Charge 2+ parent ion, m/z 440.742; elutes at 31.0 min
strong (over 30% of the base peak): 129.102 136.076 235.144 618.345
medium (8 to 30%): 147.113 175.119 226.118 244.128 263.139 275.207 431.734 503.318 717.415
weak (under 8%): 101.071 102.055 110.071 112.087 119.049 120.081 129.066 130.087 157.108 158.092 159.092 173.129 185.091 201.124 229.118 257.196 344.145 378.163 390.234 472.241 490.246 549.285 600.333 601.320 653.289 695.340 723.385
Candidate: YVDLDKK, 0.99
PTMs: none; Elemental formula: C40H65N9O13; Monoisotopic mass: 879.4702 Da; Bond coverage: 6 of 6; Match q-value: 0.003; Specificity: one end was not made by the enzyme; Residues the ladder does not order: none
Peak labels:
y1	147.113
y2	275.207
y3	390.234
y4	503.318
y5	618.345
y6	717.415
b2	263.139
b3	378.163
y1-H2O	129.102
y1-NH3	130.087
y2-H2O	257.196
y5-H2O	600.333
y5-NH3	601.320
a2	235.144
parent-H2O^2	431.734
internal-DL-CO	201.124
internal-DL	229.118
internal-DK	244.128
internal-DLD	344.145
internal-DLDK	472.241
immonium Y	136.076

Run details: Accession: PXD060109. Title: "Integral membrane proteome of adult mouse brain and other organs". The sample material stems from Mus musculus. Experimental condition: genotype: wild type; material: spleen; extract: integral membrane fraction (carbonate-extracted); time: adult. The digest was prepared with trypsin.